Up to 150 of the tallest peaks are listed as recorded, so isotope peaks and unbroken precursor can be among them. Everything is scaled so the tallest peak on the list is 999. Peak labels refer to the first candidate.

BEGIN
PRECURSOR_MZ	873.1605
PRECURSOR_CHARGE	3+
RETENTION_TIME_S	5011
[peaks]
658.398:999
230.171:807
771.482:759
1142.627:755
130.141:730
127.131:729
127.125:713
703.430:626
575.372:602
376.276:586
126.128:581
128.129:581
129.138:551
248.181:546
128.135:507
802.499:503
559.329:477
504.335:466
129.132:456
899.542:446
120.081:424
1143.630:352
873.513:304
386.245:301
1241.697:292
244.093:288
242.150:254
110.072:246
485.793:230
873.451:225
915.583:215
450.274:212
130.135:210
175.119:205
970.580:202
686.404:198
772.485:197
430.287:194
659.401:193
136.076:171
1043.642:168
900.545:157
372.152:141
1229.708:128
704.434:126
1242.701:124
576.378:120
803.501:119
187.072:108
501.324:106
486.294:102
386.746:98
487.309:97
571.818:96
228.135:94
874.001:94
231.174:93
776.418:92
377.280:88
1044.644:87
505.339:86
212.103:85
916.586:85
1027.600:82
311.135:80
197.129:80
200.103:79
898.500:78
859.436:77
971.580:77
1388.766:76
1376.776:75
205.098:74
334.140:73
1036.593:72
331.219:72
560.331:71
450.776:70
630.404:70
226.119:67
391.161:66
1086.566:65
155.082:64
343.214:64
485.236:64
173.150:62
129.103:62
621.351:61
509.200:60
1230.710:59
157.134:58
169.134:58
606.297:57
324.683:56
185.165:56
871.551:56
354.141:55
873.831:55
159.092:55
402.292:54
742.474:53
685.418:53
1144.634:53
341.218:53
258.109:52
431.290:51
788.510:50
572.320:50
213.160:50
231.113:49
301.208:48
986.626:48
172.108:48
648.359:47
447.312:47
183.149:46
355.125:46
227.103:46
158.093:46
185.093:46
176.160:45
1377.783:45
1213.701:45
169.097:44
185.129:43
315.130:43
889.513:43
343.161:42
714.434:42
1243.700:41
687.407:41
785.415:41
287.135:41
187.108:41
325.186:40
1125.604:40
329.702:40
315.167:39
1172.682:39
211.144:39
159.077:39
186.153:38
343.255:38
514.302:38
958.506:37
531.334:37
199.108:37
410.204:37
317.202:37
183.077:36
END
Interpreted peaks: y_1 +K(tmt) at 376.28, y_2 +Q at 504.34, y_3 +A at 575.37, y_4 +Q at 703.43, y_5 +V at 802.50, y_6 +L at 915.58, y_7 +A at 986.63, y_8 +G at 1043.64, y_9 +E at 1172.68, y_10 +G at 1229.71, y_11 +F at 1376.78, b_1 +(tmt)-T at 331.22, b_2 +V at 430.29, b_3 +E at 559.33, b_4 +V at 658.40, b_5 +L at 771.48, b_6 +Q at 899.54, b_7 +A at 970.58, b_8 +G at 1027.60, b_9 +D at 1142.63, b_10 +V at 1241.70, b_11 +F at 1388.77, y_2-NH3 at 487.31, y_4-H2O at 685.42, y_4-NH3 at 686.40, b_9-NH3 at 1125.60, a_2 at 402.29, a_3 at 531.33, a_4 at 630.40, a_6 at 871.55, a_10 at 1213.70, internal AL-CO at 157.13, internal GE-CO at 159.08, internal QA-CO at 172.11, internal AL at 185.13, internal VL-CO at 185.17, internal GE at 187.07, internal QA at 200.10, internal FG at 205.10, internal VL at 213.16, internal VQ at 228.14, internal LQ at 242.15, internal AGD at 244.09, internal EGA at 258.11, internal GEGA at 315.13, internal FGE at 334.14, internal VLQ at 341.22, internal AGDV at 343.16, internal QAGD at 372.15, internal FGEG at 391.16, Imm-F at 120.08, whole tag at 230.17, reporter ion at 126.13, reporter ion at 127.13, reporter ion at 127.13, reporter ion at 128.13, reporter ion at 128.14, reporter ion at 129.13, reporter ion at 129.14, reporter ion at 130.14, reporter ion at 130.14, whole tag 13C at 231.17, y_1 13C at 377.28, b_2 13C at 431.29, y_2 13C at 505.34, b_3 13C at 560.33, y_3 13C at 576.38, b_4 13C at 659.40, y_4-NH3 13C at 687.41, y_4 13C at 704.43, b_5 13C at 772.49, y_5 13C at 803.50, b_6 13C at 900.55, y_6 13C at 916.59, b_7 13C at 971.58, y_8 13C at 1044.64, b_9 13C at 1143.63, b_9 13C2 at 1144.63, y_10 13C at 1230.71, b_10 13C at 1242.70, b_10 13C2 at 1243.70, y_11 13C at 1377.78
Matches: {"(tmt)-TVEVLQAGDVFGEGALVQAQK(tmt)": "near certain"}
Mods: a TMT 6/10/11-plex tag on the N-terminus and a TMT 6/10/11-plex tag on K21
Bonds covered: 20 of 20
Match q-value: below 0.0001
Order taken from the database: none

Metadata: Species sampled: Synechococcus elongatus PCC 7942 = FACHB-805. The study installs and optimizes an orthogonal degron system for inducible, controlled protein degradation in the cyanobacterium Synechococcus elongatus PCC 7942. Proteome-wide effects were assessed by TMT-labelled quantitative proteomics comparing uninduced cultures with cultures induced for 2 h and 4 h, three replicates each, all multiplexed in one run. Sample conditions: strain: PCC 7942; method: TMT labelling, nanoLC-MS/MS Q Exactive HF-X, HCD DDA; mixed conditions: uninduced, 2 h induced, 4 h induced degron system (3 replicates each). Digestion: trypsin.